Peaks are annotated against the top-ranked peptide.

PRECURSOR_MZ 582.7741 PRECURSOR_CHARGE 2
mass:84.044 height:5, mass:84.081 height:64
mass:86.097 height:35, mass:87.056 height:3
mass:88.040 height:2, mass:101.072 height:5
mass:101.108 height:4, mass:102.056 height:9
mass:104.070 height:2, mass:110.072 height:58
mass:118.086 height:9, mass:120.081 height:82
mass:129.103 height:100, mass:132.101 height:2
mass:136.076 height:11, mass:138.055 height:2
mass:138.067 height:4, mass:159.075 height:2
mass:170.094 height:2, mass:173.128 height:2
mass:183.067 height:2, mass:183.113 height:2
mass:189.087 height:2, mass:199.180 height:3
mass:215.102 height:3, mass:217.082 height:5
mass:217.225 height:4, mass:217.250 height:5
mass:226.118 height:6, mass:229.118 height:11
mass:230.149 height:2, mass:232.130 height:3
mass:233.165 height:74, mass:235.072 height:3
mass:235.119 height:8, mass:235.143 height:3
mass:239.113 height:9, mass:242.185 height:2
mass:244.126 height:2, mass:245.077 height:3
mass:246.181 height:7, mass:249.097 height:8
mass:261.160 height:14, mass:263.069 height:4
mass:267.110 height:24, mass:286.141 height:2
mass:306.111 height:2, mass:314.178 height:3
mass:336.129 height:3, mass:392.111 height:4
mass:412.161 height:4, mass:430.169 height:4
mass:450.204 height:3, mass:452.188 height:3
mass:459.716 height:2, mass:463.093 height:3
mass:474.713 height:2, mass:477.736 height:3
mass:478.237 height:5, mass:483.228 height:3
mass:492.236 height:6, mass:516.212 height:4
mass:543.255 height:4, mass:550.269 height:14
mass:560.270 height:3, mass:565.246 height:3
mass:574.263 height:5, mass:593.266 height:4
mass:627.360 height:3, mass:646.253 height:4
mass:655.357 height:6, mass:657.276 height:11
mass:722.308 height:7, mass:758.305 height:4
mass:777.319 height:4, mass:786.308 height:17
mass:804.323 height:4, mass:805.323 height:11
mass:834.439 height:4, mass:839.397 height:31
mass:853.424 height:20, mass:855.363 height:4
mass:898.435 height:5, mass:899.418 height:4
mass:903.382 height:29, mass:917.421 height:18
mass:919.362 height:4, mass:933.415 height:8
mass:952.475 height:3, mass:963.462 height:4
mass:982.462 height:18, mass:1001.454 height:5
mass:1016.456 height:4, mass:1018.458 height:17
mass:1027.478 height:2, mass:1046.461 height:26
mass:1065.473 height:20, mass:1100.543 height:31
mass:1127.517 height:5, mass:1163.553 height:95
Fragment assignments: 118.086 [y1 +V], 246.181 [y2 +K], 898.435 [y7], 1027.478 [y8 +E], 267.110 [b2 +HE], 430.169 [b3 +Y], 543.255 [b4 +L], 804.323 [b6 +NM[Oxidation]], 919.362 [b7 +D], 834.439 [y7-CH4SO], 249.097 [b2-H2O], 412.161 [b3-H2O], 855.363 [b7-CH4SO], 239.113 [a2], 574.263 [parent-NH3²⁺], 84.044 [immonium E-H2O], 84.081 [immonium K-NH3], 86.097 [immonium L/I], 87.056 [immonium N], 88.040 [immonium D], 101.108 [immonium K], 102.056 [immonium E], 110.072 [immonium H], 136.076 [immonium Y]
Rank 1: HEYLNM[Oxidation]DKV - 99%
PTMs: oxidation on M6 | Precursor error: +4.8 ppm | Explained intensity: 26% | Bond coverage: 7 of 8 | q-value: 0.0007 | Protein's organism: Homo sapiens

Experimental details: The sample was prepared from Homo sapiens. The peptides under study were measured in the absence of a protease digestion step. The mass spectrometer was orbitrap.